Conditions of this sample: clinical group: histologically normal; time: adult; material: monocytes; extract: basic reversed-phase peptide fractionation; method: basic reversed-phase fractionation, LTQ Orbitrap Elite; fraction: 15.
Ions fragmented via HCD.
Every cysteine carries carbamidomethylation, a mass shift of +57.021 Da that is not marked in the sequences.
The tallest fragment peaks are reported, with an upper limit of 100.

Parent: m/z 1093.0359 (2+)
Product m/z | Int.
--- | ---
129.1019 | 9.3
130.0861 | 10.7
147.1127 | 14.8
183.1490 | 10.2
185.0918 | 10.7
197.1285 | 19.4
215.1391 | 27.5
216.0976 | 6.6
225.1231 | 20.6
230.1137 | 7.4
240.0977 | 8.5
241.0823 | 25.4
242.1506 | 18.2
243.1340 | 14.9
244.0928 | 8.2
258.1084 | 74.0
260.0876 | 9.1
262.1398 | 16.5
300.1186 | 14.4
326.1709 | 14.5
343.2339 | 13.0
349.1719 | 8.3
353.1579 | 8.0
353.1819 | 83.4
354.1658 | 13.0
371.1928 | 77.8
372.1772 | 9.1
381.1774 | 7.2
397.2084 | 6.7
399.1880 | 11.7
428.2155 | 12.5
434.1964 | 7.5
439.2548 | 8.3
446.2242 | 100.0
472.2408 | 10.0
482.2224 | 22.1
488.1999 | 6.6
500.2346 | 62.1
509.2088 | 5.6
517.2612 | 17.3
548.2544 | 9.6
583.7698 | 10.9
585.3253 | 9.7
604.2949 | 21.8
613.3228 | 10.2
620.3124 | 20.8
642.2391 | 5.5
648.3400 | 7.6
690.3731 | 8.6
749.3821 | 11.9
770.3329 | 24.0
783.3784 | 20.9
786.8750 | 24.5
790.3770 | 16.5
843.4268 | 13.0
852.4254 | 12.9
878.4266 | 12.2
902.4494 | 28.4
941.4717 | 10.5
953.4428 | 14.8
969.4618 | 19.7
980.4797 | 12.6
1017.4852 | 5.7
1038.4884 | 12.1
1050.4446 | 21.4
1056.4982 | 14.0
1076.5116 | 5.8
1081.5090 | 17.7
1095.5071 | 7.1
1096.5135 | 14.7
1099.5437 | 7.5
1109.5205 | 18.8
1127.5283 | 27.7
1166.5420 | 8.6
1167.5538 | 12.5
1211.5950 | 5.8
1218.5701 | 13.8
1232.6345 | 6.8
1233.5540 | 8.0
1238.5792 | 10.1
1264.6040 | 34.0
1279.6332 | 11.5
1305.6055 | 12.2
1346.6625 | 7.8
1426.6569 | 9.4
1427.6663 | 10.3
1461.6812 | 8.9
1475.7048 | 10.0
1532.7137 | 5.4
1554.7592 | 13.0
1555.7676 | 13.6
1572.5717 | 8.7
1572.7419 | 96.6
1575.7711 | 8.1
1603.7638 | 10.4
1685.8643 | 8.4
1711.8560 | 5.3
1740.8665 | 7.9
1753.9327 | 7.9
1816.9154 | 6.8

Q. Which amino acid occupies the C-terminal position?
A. Lysine, K.

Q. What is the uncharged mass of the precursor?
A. The expression (m/z − 1.00728) × 2 evaluates to 2184.057 Da.

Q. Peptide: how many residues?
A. Length: 19 residues.

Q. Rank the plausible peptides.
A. ELQELPGLSHQYWSAPSDK - 0.99

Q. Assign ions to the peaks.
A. 129.1019 [y1-H2O]; 130.0861 [y1-NH3]; 147.1127 [y1]; 185.0918 [internal PS]; 215.1391 [a2]; 225.1231 [b2-H2O]; 230.1137 [internal QE-CO]; 240.0977 [internal QE-H2O]; 242.1506 [internal LQ]; 243.1340 [b2]; 258.1084 [internal QE]; 262.1398 [y2]; 300.1186 [internal PSD]; 349.1719 [y3]; 353.1579 [internal SHQ]; 353.1819 [b3-H2O]; 354.1658 [b3-NH3]; 371.1928 [b3]; 397.2084 [internal ELPG]; 428.2155 [y4-H2O]; 446.2242 [y4]; 472.2408 [a4]; 482.2224 [b4-H2O]; 500.2346 [b4]; 517.2612 [y5]; 585.3253 [a5]; 604.2949 [y6]; 613.3228 [b5]; 620.3124 [internal PGLSHQ]; 749.3821 [b7-H2O]; 786.8750 [y14²⁺]; 790.3770 [y7]; 843.4268 [y15²⁺]; 953.4428 [y8]; 1081.5090 [y9]; 1218.5701 [y10]; 1232.6345 [b11]; 1305.6055 [y11]; 1475.7048 [y13]; 1554.7592 [y14-H2O]; 1555.7676 [y14-H2O 13C]; 1572.7419 [y14]